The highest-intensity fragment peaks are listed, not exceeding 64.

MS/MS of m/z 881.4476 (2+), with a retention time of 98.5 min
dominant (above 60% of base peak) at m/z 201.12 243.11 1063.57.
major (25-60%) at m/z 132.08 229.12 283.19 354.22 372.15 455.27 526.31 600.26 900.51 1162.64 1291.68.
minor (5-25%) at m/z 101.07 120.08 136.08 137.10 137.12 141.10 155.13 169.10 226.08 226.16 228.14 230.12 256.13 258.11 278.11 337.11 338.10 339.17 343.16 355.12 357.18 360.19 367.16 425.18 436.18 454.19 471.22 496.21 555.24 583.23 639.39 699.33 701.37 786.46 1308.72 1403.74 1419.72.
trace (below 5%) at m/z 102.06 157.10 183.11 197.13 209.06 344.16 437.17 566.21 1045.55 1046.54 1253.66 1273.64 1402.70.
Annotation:
m/z 155.13: y1 +K[Label:13C(6)15N(2)]
m/z 226.16: y2 +A
m/z 283.19: y3 +G
m/z 354.22: y4 +A
m/z 455.27: y5 +T
m/z 526.31: y6 +A
m/z 639.39: y7 +L
m/z 786.46: y8 +F
m/z 900.51: y9 +N
m/z 1063.57: y10 +Y
m/z 1162.64: y11 +V
m/z 1291.68: y12 +E
m/z 229.12: b2 +DI
m/z 343.16: b3 +N
m/z 471.22: b4 +Q
m/z 600.26: b5 +E
m/z 699.33: b6 +V
m/z 137.12: y1-H2O
m/z 1045.55: y10-H2O
m/z 1046.54: y10-NH3
m/z 1402.70: y13-NH3
m/z 701.37: y13-H2O²⁺
m/z 454.19: b4-NH3
m/z 583.23: b5-NH3
m/z 201.12: a2
m/z 228.14: int(IN)
m/z 243.11: int(NQ)
m/z 258.11: int(QE)
m/z 278.11: int(YN)
m/z 339.17: int(QEV-H2O)
m/z 357.18: int(QEV)
m/z 372.15: int(NQE)
m/z 425.18: int(YNF)
m/z 101.07: imm(Q)
m/z 102.06: imm(E)
m/z 120.08: imm(F)
m/z 136.08: imm(Y)
Top hit: DINQEVYNFLATAGAK[Label:13C(6)15N(2)], 99%
Molecular formula: C72[13C]6H120N18[15N]2O26
Theoretical neutral mass: 1760.8825 Da
Share of listed intensity explained: 80%
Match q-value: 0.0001
From protein: Aconitate hydratase, mitochondrial (ACO2, Q99798)
Residues: 145-160
Precursor neutral mass: 1760.881 Da

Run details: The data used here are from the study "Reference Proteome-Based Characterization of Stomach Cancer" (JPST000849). This one is from Homo sapiens. Gastric cancer cell lysates mixed with a heavy SILAC-labelled reference proteome, digested, peptides fractionated, and fractions analysed by LC-MS/MS on a Q Exactive. Recorded for this sample: strain: SNU-1; material: cells; health: stomach cancer; fraction: fraction 7. The proteins had been digested by trypsin. For these measurements the instrument was Q Exactive and fragmentation was done by HCD.